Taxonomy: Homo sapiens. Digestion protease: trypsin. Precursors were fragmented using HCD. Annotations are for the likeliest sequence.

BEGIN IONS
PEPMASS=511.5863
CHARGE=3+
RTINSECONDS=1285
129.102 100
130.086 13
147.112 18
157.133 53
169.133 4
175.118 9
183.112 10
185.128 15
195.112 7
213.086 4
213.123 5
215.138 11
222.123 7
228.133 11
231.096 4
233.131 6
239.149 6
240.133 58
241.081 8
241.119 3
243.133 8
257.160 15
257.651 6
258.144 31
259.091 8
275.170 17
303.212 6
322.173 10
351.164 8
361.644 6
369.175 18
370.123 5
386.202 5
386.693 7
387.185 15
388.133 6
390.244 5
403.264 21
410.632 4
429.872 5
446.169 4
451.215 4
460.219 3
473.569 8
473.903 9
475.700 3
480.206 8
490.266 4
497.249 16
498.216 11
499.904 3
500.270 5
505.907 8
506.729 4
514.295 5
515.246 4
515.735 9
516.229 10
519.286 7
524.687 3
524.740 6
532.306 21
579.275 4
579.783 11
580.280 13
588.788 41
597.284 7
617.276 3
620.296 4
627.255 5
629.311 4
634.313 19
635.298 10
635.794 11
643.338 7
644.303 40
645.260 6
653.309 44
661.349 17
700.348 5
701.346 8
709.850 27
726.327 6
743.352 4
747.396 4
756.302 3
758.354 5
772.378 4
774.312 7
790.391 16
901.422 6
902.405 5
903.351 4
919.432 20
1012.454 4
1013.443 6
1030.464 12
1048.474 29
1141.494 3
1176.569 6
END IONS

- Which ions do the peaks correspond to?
  m/z 129.102: y1-H2O
m/z 130.086: y1-NH3
m/z 147.112: y1
m/z 215.138: int. LE-CO
m/z 228.133: b2
m/z 231.096: int. EE-CO
m/z 241.081: int. EE-H2O
m/z 243.133: int. LE
m/z 257.160: y2-H2O
m/z 257.651: y4-H2O 2+
m/z 258.144: y2-NH3
m/z 259.091: int. EE
m/z 275.170: y2
m/z 322.173: y5-H2O 2+
m/z 370.123: int. EEE-H2O
m/z 386.202: int. EKQ
m/z 386.693: y6-H2O 2+
m/z 387.185: y6-NH3 2+
m/z 388.133: int. EEE
m/z 403.264: y3
m/z 451.215: y7-H2O 2+
m/z 460.219: y7 2+
m/z 473.569: y11 3+
m/z 473.903: y11 3+ 13C
m/z 500.270: int. LEKE
m/z 505.907: precursor-NH3 3+
m/z 514.295: y4-H2O
m/z 515.246: int. EEKQ
m/z 515.735: y8-H2O 2+
m/z 516.229: y8-NH3 2+
m/z 524.740: y8 2+
m/z 532.306: y4
m/z 579.783: y9-H2O 2+
m/z 580.280: y9-NH3 2+
m/z 588.788: y9 2+
m/z 597.284: b5-NH3
m/z 643.338: y5-H2O
m/z 644.303: y10-H2O 2+
m/z 653.309: y10 2+
m/z 661.349: y5
m/z 709.850: y11 2+
m/z 726.327: b6-NH3
m/z 743.352: b6
m/z 772.378: y6-H2O
m/z 790.391: y6
m/z 901.422: y7-H2O
m/z 902.405: y7-NH3
m/z 919.432: y7
m/z 1030.464: y8-H2O
m/z 1048.474: y8
m/z 1176.569: y9

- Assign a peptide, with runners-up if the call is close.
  {"[Carbamyl]-ALEKEEEEEKQK": "high, 99%"}